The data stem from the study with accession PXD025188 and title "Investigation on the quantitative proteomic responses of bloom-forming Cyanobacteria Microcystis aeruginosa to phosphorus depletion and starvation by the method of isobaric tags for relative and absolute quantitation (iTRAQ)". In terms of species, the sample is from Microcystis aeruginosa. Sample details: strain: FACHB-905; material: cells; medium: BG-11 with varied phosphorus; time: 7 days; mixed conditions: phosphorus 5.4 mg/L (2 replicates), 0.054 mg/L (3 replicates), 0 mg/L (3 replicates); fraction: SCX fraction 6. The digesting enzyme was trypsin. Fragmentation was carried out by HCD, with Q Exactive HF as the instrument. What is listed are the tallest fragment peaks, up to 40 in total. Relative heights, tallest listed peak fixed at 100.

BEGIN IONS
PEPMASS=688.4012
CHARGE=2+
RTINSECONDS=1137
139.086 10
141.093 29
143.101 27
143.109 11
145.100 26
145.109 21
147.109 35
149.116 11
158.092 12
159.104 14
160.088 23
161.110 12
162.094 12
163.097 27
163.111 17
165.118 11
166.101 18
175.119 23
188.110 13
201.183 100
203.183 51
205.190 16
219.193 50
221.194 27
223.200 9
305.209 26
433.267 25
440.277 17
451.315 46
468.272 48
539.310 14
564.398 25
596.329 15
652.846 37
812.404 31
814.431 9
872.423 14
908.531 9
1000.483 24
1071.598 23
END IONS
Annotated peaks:
451.315	y1
564.398	y2
908.531	y6
468.272	b1
539.310	b2
596.329	b3
812.404	b5
440.277	a1
305.209	whole tag
Match: [iTRAQ8plex]-YAGTDIK[iTRAQ8plex]
Est. probability: 98%
Other contenders: n/a
Chemical formula: C48[13C]14H102N14[15N]2O18
Calculated mass: 1374.7968 Da
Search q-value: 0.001
Protein match: Co-chaperonin GroES (groES, B0JUI1)
Location: 78-84
Species: Microcystis aeruginosa
Observed mass: 1374.788 Da